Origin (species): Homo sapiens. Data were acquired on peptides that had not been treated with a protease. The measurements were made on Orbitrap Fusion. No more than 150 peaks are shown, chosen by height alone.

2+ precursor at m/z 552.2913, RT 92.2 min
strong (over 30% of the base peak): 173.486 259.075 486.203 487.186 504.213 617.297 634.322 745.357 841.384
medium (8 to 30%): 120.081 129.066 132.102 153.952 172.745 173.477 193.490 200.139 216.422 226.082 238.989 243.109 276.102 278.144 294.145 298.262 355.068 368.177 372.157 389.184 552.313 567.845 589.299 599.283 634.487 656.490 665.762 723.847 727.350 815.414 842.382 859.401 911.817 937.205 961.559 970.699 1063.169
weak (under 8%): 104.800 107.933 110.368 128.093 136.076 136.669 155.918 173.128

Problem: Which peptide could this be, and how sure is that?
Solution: QM[Oxidation]IDLQNLL - confident

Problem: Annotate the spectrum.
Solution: 487.186 (b4-NH3), 504.213 (b4), 617.297 (b5), 745.357 (b6), 841.384 (b7-H2O), 486.203 (b4-H2O), 259.075 (b2-NH3), 599.283 (b5-H2O), 859.401 (b7), 727.350 (b6-H2O), 589.299 (a5), 389.184 (b3), 132.102 (y1), 372.157 (b3-NH3), 276.102 (b2), 243.109 (int QN), 842.382 (b7-H2O isotope)